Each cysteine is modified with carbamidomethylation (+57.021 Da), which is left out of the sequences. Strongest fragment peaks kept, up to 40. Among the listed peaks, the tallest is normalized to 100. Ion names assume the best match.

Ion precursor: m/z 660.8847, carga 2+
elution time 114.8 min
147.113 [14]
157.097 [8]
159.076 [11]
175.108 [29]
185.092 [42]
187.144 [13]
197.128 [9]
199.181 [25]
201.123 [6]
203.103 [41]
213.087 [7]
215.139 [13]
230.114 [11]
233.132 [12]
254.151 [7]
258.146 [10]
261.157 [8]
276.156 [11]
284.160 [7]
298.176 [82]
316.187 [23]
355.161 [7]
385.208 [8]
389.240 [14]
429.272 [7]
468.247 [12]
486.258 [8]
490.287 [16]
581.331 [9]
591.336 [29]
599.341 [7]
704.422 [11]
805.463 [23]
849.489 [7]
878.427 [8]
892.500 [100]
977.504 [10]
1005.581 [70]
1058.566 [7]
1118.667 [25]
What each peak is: 147.113 -> y(1); 276.156 -> y(2); 389.240 -> y(3); 490.287 -> y(4); 591.336 -> y(5); 704.422 -> y(6); 805.463 -> y(7); 892.500 -> y(8); 1005.581 -> y(9); 1118.667 -> y(10); 203.103 -> b(2); 316.187 -> b(3); 429.272 -> b(4); 258.146 -> y(2)-18; 185.092 -> b(2)-18; 298.176 -> b(3)-18; 599.341 -> b(6)-18; 175.108 -> a(2); 187.144 -> TI-28 internal; 197.128 -> TI-18 internal; 201.123 -> IS internal; 215.139 -> TI internal
Ranking:
1) TTIISTITTLEK [almost certain]
Modified residues: none
Molecular formula: C58H105N13O21
Monoisotopic mass: 1319.7548 Da
Bond coverage: 10 of 11
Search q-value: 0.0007
Protein's organism: Bdellovibrio bacteriovorus

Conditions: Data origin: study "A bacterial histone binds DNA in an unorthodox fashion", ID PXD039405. Conditions of this sample: organism: Bdellovibrio bacteriovorus; material: cells; extract: whole cell extract; method: Q Exactive, HCD, 120 min gradient. For digestion, trypsin was used. Fragmentation | HCD.